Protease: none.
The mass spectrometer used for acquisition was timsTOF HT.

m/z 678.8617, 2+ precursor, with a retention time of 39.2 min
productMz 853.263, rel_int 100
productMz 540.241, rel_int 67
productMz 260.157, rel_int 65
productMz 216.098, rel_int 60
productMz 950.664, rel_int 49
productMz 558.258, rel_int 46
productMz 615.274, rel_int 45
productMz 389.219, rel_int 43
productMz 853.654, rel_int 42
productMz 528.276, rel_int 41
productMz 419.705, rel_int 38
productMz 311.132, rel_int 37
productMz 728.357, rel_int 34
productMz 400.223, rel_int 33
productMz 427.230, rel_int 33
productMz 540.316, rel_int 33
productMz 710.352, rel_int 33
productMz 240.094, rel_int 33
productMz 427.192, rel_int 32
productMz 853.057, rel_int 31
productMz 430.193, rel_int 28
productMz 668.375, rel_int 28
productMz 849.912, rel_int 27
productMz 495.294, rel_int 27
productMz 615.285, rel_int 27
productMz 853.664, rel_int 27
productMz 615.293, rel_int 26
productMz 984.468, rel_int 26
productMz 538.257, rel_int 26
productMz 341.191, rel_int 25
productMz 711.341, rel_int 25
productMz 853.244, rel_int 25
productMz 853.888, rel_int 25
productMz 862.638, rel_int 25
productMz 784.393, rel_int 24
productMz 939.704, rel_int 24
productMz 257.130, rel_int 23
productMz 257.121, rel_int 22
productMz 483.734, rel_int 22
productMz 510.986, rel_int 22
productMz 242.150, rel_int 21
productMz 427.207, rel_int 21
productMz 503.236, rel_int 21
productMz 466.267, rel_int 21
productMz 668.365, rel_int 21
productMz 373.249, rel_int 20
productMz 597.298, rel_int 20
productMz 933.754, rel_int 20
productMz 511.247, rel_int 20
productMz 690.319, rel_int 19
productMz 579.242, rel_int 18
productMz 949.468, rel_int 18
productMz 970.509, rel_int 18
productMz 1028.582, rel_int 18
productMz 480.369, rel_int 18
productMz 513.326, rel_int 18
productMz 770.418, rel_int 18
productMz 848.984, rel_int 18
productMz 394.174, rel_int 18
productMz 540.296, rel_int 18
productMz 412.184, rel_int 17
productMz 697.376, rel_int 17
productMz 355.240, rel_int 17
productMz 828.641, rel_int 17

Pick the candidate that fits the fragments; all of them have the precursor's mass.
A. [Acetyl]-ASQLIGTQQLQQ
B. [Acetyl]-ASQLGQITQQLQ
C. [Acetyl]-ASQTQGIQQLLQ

(C)

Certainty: firm, 99%
Fragment ions: [(260.157, "y2"), (373.249, "y3"), (1028.582, "y9"), (430.193, "b4"), (558.258, "b5"), (615.274, "b6"), (728.357, "b7"), (984.468, "b9"), (242.150, "y2-18"), (311.132, "b3-18"), (412.184, "b4-18"), (540.241, "b5-18"), (710.352, "b7-18"), (711.341, "b7-17"), (427.230, "internal QGIQ")]